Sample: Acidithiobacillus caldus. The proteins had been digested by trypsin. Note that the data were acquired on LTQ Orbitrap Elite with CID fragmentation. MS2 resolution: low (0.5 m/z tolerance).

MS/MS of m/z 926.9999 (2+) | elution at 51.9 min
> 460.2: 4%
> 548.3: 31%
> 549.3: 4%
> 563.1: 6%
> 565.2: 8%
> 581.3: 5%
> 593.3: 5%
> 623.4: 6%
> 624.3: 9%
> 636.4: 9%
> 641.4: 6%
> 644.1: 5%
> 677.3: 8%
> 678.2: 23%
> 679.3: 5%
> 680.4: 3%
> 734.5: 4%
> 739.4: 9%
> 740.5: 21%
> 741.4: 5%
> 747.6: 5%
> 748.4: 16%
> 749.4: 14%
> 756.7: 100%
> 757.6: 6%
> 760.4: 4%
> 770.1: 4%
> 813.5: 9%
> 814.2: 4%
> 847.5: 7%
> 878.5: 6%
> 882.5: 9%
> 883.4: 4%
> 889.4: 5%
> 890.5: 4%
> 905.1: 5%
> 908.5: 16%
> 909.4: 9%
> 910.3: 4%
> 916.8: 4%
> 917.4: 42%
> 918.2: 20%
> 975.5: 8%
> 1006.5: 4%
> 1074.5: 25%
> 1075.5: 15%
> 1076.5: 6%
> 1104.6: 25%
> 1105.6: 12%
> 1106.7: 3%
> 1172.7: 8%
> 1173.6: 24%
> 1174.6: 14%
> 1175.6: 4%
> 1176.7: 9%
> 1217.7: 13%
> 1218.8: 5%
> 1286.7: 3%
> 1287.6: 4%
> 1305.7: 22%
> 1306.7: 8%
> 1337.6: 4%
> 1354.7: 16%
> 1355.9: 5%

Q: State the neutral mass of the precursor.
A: (m/z − 1.00728) × 2 = 1851.985 Da.

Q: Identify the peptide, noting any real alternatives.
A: VQSALHIEQVAEPYIR
How sure: 0.99
Other possibilities: none found

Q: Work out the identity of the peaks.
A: {"y4": 548.3, "y5": 677.3, "y6": 748.4, "y7": 847.5, "y8": 975.5, "y9": 1104.6, "y10": 1217.7, "y11": 1354.7, "y11++": 678.2, "y12++": 734.5, "y14++": 813.5, "b6": 636.4, "b7": 749.4, "b8": 878.5, "b9": 1006.5, "b11": 1176.7, "b12": 1305.7, "y11-NH3": 1337.6, "b12-H2O": 1287.6, "y4 13C": 549.3, "y10 13C": 1218.8, "b12 13C": 1306.7, "y11 13C": 1355.9}

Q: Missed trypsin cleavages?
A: None.

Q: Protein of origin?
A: Uridylate kinase (pyrH, A0A1E7Z0Q3), residues 102 to 117.

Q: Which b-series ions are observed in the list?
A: b6, b7, b8, b9, b11 and b12.

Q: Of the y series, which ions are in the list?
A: y4, y5, y6, y7, y8, y9, y10, y11, y12 and y14.